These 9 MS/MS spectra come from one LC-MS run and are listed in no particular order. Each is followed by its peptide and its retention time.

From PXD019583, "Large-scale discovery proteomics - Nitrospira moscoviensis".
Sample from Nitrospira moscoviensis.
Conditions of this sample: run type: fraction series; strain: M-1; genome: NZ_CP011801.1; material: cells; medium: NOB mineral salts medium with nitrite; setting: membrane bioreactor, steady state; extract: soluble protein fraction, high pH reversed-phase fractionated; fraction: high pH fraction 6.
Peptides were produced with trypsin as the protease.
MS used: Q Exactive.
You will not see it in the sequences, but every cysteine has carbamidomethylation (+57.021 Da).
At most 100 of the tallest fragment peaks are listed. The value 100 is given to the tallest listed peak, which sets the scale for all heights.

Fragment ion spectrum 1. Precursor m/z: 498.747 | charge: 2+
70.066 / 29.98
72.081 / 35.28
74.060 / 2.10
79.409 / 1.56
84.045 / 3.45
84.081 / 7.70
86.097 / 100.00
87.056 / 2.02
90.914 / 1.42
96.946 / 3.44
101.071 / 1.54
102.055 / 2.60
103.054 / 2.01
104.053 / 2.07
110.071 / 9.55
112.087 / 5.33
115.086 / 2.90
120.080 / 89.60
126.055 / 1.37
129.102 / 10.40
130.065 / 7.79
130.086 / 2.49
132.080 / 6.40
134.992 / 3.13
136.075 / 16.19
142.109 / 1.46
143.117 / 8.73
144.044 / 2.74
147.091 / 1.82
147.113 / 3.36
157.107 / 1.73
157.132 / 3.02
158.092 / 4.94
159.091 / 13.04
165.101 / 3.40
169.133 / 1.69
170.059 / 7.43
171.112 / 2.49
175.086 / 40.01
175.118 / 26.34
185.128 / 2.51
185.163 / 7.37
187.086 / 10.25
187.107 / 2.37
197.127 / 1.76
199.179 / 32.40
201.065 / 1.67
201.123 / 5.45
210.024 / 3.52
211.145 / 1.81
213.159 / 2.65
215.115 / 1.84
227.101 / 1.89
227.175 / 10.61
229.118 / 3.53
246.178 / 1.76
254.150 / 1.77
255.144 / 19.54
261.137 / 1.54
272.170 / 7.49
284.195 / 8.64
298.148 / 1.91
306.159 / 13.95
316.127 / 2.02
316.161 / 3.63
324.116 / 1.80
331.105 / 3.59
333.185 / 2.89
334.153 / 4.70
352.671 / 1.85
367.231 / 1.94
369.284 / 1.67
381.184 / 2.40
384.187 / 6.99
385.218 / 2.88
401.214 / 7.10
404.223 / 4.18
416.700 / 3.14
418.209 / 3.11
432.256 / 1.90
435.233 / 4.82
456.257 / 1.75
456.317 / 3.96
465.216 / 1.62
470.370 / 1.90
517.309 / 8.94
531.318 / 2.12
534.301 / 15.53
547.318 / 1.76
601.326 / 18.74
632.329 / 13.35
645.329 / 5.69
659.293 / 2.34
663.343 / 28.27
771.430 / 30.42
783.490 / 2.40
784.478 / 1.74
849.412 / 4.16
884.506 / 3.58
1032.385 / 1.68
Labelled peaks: imm. P 70.066, imm. V 72.081, imm. E-18 84.045, imm. E 102.055, imm. R-17 112.087, imm. F 120.080, imm. Y 136.075, y1-18 157.107, y1-17 158.092, imm. W 159.091, y1 175.118, y2-17 255.144, y2 272.170, a2 306.159, b2 334.153, y6-17(2+) 416.700, y3-17 418.209, y3 435.233, y4 534.301, y5-18 645.329, y5 663.343, y6 849.412
What it could be:
1. FWEVYPR, probability 99%
Retention time: 57.6 min

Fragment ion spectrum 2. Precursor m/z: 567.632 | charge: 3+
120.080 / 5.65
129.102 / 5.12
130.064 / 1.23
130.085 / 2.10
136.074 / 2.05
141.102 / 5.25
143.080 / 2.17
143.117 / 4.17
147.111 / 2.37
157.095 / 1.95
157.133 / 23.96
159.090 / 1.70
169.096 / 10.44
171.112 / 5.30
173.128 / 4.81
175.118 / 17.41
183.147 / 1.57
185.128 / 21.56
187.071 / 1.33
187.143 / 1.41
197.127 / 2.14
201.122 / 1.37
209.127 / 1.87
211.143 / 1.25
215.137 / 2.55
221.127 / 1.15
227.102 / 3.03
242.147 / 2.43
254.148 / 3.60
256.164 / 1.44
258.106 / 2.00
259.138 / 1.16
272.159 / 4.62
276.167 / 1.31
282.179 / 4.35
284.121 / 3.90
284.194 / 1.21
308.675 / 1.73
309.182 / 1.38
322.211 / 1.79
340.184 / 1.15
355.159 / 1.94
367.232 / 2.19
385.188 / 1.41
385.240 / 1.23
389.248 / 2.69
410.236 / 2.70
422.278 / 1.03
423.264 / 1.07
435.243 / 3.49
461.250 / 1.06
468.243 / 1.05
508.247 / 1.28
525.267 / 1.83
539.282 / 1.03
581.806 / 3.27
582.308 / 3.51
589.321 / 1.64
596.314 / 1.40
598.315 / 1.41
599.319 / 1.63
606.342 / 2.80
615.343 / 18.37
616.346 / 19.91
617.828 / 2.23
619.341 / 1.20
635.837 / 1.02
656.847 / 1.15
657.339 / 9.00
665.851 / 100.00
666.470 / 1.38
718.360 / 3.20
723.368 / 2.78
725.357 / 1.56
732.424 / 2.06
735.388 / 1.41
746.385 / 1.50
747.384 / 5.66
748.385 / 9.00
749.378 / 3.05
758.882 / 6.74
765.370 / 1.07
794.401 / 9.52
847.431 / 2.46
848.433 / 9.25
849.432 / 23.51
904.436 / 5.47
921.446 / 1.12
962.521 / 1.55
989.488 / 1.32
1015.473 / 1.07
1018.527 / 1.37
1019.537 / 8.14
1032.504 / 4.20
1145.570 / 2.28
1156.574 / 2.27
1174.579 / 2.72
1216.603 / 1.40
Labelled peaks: imm. F 120.080, internal-PA-28 141.102, internal-AA 143.080, a2 157.133, imm. W 159.090, internal-PA 169.096, y1 175.118, b2 185.128, internal-AD 187.071, internal-LQ 242.147, b3 256.164, internal-EQ 258.106, internal-PAL 282.179, internal-ADP 284.121, internal-AADP 355.159, internal-PALQ 410.236, b5 468.243, y7(2+) 525.267, b6 539.282, y8(2+) 581.806, y8(2+) isotope 582.308, y4-17 589.321, internal-PALQW 596.314, y4 606.342, y10-18(2+) 656.847, y10-17(2+) 657.339, y10(2+) 665.851, y5-17 718.360, y11(2+) 723.368, internal-PALQWE 725.357, y5 735.388, y12(2+) 758.882, y13(2+) 794.401, y6-17 904.436, y7-17 1032.504, y8-17 1145.570
What it could be:
1. IAADPALQWEQFRR, probability 99%
Retention time: 63.6 min

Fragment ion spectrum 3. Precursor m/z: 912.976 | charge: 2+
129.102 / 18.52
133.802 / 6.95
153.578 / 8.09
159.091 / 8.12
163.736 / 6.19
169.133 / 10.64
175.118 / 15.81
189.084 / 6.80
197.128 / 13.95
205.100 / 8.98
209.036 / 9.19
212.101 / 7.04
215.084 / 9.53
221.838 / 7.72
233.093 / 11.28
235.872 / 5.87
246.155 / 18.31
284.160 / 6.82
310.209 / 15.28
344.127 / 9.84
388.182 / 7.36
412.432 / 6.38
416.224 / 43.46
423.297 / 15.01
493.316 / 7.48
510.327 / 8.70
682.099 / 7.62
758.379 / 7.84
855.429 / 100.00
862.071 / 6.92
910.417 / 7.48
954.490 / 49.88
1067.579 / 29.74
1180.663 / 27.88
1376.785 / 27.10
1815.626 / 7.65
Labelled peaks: internal-PV-28 169.133, y1 175.118, internal-PV 197.128, a2 205.100, b2-18 215.084, b2 233.093, internal-SPV 284.160, internal-PVL 310.209, b3-18 344.127, y4 416.224, internal-PVLI 423.297, b7 758.379, y9 855.429, y10 954.490, b10 1067.579, y12 1180.663, y14 1376.785
What it could be:
1. MTESPVLIVPGIGDSGPR, probability 99%
Retention time: 76.3 min

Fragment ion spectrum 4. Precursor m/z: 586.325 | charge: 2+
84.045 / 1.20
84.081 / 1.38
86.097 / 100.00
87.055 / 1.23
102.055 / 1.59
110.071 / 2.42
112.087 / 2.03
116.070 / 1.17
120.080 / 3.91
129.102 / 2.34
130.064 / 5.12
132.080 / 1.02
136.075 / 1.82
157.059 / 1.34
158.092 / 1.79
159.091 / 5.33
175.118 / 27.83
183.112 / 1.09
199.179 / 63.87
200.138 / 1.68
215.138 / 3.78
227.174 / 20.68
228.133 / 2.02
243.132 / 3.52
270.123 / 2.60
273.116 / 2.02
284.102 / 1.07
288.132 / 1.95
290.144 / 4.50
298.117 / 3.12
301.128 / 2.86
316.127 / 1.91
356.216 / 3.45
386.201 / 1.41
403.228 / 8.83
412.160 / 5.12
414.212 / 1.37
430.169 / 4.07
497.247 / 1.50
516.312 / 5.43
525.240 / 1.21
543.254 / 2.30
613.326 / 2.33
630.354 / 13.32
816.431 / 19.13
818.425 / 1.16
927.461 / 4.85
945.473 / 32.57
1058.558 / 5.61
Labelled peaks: imm. E-18 84.045, imm. L/I 86.097, imm. N 87.055, imm. E 102.055, imm. R-17 112.087, y1-17 158.092, imm. W 159.091, y1 175.118, a2 199.179, internal-NI-28 200.138, internal-IE-28 215.138, b2 227.174, internal-NI 228.133, internal-IE 243.132, y2-17 273.116, internal-EW-28 288.132, y2 290.144, internal-EW-18 298.117, internal-WN 301.128, internal-EW 316.127, b3 356.216, y3-17 386.201, y3 403.228, internal-EWN-18 412.160, internal-WNI 414.212, internal-EWN 430.169, y4 516.312, internal-IEWN 543.254, y5-17 613.326, y5 630.354, y6 816.431, y7-18 927.461, y7 945.473, y8 1058.558
What it could be:
1. IIEWNIIDR, probability 99%
Retention time: 71.7 min

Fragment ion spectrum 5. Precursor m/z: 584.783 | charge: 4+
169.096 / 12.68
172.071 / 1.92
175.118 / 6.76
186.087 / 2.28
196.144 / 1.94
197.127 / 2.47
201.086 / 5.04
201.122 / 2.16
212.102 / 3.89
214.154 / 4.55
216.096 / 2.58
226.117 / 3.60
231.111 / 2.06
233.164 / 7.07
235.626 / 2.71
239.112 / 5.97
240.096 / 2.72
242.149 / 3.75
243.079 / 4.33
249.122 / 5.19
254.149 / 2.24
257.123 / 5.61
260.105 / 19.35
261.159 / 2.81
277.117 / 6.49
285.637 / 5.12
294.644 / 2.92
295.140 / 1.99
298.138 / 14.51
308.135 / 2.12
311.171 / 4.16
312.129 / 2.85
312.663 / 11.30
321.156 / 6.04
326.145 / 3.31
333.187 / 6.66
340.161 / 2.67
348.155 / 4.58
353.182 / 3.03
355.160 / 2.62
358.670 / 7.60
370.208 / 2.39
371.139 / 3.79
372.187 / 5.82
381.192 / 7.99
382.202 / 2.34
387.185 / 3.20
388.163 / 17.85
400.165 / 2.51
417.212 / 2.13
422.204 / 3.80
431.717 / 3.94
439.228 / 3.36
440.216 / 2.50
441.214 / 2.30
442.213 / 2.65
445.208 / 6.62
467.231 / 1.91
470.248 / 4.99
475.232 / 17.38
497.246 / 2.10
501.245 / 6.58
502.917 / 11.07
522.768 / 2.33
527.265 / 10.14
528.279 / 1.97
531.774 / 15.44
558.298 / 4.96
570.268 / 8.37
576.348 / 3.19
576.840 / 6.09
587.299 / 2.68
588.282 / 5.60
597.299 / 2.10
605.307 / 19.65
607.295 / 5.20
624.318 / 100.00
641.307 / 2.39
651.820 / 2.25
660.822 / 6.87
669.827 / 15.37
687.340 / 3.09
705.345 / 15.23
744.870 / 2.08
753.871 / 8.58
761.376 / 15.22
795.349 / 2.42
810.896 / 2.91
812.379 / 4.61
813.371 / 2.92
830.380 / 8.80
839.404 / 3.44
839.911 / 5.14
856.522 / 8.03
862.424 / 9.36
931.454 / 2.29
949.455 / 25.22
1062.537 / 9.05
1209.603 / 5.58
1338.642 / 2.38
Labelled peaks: internal-PA 169.096, internal-GGG 172.071, y1 175.118, internal-AGG 186.087, internal-AE 201.086, internal-LS 201.122, internal-GGP 212.102, internal-QL-28 214.154, internal-SAG 216.096, internal-GPA 226.117, internal-FL-28 233.164, y4(2+) 235.626, internal-TH 239.112, internal-QL 242.149, b2-17 243.079, internal-EF-28 249.122, internal-QQ 257.123, b2 260.105, internal-FL 261.159, internal-EF 277.117, internal-PAE 298.138, internal-STH-18 308.135, y6(2+) 312.663, internal-STH 326.145, y3 333.187, internal-AEF 348.155, internal-GPAE 355.160, internal-QQL 370.208, b3-17 371.139, y7-18(2+) 372.187, y7(2+) 381.192, b3 388.163, y8(2+) 431.717, internal-LSTH 439.228, internal-PAEF 445.208, y4 470.248, y9(2+) 475.232, b4 501.245, y14(3+) 502.917, y10-18(2+) 522.768, y5 527.265, y10(2+) 531.774, b5-18 570.268, b5 588.282, y11(2+) 605.307, y6-17 607.295, y6 624.318, b6-18 641.307, y12-18(2+) 660.822, y12(2+) 669.827, y13(2+) 705.345, y14-18(2+) 744.870, y14(2+) 753.871, y7 761.376, y16(2+) 810.896, b9 830.380, y17(2+) 839.404, y17(2+) isotope 839.911, y8 862.424, y9 949.455, y10 1062.537, y11 1209.603, y12 1338.642
What it could be:
1. MQQLSAGGGPAEFLSTHPGHGTR, probability 99%
Retention time: 51.3 min

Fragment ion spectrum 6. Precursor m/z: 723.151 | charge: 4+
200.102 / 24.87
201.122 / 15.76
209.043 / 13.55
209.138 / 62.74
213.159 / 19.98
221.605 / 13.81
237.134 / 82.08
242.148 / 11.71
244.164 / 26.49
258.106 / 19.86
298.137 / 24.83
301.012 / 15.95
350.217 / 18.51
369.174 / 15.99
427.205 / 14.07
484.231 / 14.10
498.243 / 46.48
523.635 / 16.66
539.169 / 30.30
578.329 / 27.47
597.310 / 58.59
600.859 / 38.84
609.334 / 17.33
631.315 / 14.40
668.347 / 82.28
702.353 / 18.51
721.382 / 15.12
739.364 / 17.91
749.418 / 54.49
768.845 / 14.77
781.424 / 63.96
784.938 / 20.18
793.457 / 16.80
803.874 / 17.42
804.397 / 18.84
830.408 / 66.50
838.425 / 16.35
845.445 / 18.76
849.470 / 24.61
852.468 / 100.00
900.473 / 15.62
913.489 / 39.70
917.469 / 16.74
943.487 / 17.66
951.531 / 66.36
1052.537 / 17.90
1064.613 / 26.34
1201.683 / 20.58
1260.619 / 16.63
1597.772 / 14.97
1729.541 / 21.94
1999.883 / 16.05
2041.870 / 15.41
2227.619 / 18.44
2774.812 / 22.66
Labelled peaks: internal-AQ 200.102, a2 209.138, internal-VL 213.159, b2 237.134, internal-AVA 242.148, internal-QE 258.106, internal-PAE 298.137, b3 350.217, internal-PAEA 369.174, y3 427.205, y4 498.243, b15(3+) 523.635, b5 578.329, y5 597.310, b11(2+) 600.859, b17(3+) 609.334, y6 668.347, b14(2+) 749.418, y7 781.424, b15(2+) 784.938, y16(2+) 845.445, y8 852.468, y17-18(2+) 900.473, b17(2+) 913.489, y9 951.531, y10 1064.613
What it could be:
1. HVLVEKPVAVQPAEAQELVALAVAHDR, probability 99%
Retention time: 77.3 min

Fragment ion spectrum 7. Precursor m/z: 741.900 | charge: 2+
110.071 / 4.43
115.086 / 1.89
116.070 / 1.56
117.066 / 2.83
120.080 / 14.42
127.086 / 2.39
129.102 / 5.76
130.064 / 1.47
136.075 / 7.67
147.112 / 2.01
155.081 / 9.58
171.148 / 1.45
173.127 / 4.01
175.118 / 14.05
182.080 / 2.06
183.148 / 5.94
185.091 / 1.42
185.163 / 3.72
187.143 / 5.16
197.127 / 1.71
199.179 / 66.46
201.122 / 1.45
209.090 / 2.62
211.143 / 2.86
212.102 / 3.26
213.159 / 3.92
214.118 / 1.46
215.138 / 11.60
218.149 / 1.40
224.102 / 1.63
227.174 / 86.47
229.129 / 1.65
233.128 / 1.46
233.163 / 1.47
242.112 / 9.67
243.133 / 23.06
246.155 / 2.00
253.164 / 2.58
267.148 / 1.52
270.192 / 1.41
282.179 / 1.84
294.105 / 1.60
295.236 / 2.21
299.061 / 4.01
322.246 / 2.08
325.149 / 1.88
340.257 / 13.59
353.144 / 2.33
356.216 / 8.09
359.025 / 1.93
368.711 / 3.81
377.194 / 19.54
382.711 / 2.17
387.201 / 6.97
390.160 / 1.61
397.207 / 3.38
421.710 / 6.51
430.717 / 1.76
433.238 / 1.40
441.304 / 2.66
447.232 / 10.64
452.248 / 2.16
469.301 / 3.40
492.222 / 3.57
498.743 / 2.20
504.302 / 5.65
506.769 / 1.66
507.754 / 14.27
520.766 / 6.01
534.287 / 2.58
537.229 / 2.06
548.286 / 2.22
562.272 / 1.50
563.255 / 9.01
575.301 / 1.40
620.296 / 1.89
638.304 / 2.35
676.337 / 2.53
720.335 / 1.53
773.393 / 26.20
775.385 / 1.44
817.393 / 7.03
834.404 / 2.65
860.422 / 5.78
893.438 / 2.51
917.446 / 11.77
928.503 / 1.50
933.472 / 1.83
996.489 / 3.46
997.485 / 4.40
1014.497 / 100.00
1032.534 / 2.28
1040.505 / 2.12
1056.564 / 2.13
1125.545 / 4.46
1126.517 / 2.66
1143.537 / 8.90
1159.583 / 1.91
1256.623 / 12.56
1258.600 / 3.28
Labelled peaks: internal-PG-28 127.086, internal-PG 155.081, y1 175.118, internal-PI-28 183.148, internal-SP 185.091, a2 199.179, internal-PI 211.143, internal-LE-28 215.138, internal-PGS-18 224.102, b2 227.174, y2-17 229.129, internal-PGS 242.112, internal-LE 243.133, y2 246.155, internal-PIA 282.179, b3-18 322.246, b3 340.257, internal-ILE 356.216, y3 377.194, y7(2+) 387.201, internal-LEPG 397.207, y8-18(2+) 421.710, y8(2+) 430.717, a4 441.304, internal-PGSPI 452.248, b4 469.301, y4 492.222, y10-18(2+) 498.743, y10(2+) 507.754, y5 563.255, y12-17(2+) 620.296, y6 676.337, y7 773.393, y8 860.422, y9 917.446, y10-18 996.489, y10 1014.497, y11-17 1126.517, y11 1143.537, y12 1256.623
What it could be:
1. LILEPGSPIADMAR, probability 99%
Retention time: 73.2 min

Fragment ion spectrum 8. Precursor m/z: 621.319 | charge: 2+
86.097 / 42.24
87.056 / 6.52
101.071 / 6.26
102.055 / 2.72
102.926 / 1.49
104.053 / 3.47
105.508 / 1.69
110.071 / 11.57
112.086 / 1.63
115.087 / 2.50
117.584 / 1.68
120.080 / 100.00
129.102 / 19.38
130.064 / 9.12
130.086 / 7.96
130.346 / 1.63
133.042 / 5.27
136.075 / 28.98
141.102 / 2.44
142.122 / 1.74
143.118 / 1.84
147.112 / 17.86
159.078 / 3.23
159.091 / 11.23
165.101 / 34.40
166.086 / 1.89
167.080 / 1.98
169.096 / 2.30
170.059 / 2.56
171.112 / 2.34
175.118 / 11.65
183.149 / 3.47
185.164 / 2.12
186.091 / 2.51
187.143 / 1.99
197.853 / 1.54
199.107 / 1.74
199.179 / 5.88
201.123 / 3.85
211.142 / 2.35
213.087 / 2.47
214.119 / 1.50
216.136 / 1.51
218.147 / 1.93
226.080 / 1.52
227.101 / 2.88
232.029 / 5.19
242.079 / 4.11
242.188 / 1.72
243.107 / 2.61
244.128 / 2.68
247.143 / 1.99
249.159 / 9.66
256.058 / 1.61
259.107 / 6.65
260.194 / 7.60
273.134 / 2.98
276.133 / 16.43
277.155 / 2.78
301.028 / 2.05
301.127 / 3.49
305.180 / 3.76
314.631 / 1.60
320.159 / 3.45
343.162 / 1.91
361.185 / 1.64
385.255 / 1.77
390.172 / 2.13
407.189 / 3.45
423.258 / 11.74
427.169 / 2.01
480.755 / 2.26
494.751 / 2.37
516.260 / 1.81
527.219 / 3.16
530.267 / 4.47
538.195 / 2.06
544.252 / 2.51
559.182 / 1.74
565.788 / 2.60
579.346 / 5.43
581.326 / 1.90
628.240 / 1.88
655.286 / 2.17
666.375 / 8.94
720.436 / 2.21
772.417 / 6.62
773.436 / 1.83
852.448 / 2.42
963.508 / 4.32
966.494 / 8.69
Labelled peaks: imm. L/I 86.097, imm. N 87.056, imm. Q 101.071, imm. F 120.080, y1-18 129.102, y1-17 130.086, imm. Y 136.075, y1 147.112, imm. W 159.091, internal-QN 243.107, internal-SGV 244.128, b2-17 259.107, y2 260.194, internal-NW-28 273.134, b2 276.133, internal-NW 301.127, internal-GVY 320.159, b3 390.172, internal-SGVY 407.189, y3 423.258, y5 579.346, y6 666.375, y7 852.448, y8 966.494
What it could be:
1. FQNWSGVYLK, probability 99%
Retention time: 62.0 min

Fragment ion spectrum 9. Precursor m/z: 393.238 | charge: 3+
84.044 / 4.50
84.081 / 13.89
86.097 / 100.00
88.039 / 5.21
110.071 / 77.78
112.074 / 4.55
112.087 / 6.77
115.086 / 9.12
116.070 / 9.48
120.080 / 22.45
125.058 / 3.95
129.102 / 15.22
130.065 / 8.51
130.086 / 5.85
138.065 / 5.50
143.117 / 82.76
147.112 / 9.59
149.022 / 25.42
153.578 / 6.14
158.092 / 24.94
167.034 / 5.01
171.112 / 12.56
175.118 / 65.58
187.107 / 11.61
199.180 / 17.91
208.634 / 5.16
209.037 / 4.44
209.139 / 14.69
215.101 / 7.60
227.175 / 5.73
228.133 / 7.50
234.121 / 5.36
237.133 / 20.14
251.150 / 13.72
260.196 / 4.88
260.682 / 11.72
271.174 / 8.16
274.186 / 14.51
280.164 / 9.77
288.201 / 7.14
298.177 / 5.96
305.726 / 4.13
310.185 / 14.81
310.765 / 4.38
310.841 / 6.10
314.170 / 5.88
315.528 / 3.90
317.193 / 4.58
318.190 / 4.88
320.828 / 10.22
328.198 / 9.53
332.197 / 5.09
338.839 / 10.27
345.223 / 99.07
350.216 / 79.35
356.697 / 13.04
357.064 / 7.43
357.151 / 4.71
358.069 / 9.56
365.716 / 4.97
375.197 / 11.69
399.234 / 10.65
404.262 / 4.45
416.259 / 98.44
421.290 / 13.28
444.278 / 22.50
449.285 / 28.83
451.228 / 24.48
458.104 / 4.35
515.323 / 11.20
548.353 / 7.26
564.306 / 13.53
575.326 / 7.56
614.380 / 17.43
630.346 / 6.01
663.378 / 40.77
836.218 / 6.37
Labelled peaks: imm. L/I 86.097, imm. D 88.039, imm. H 110.071, imm. R-17 112.087, internal-VA-28 143.117, y1-17 158.092, internal-VA 171.112, y1 175.118, internal-VD-28 187.107, y4(2+) 208.634, internal-HV-28 209.139, internal-VD 215.101, internal-VAG 228.133, internal-HV 237.133, internal-LH 251.150, y2-17 271.174, y2 288.201, internal-VVD 314.170, y3-17 328.198, b6(2+) 332.197, y3 345.223, b3 350.216, y7-17(2+) 356.697, y4-17 399.234, y4 416.259, a4 421.290, b4 449.285, internal-HVVD 451.228, y5 515.323, b5 548.353, b6 663.378
What it could be:
1. VLHVVDVAGLR, probability 99%
Retention time: 48.1 min